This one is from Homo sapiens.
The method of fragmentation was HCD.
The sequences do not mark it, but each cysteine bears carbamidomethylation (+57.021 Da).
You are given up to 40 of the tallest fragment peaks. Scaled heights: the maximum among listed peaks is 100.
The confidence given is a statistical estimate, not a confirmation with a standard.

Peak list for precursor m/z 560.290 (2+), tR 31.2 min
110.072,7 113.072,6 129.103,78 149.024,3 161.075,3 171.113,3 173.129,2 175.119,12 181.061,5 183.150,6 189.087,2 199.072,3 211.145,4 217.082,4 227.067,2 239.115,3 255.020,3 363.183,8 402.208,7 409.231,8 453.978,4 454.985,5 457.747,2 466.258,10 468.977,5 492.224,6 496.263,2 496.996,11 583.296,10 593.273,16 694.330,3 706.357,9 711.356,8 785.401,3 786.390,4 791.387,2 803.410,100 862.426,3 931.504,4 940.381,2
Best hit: GMKPLTEGMR (confidence 99%)
Elemental formula: C46H82N14O14S2
Theoretical neutral mass: 1118.5576 Da
Matched intensity: 51%
Cleavages seen: 7 of 9
Species: Homo sapiens
Neutral mass: 1118.565 Da
Order not fixed by the main ion series: G1-M2, G8-M9
Peak assignments: 161.075 a2, 175.119 y1, 183.150 internal-PL-28, 211.145 internal-PL, 363.183 y3, 402.208 y7^2, 457.747 y8-17^2, 466.258 y8^2, 492.224 y4, 593.273 y5, 706.357 y6, 785.401 y7-18, 786.390 y7-17, 803.410 y7, 931.504 y8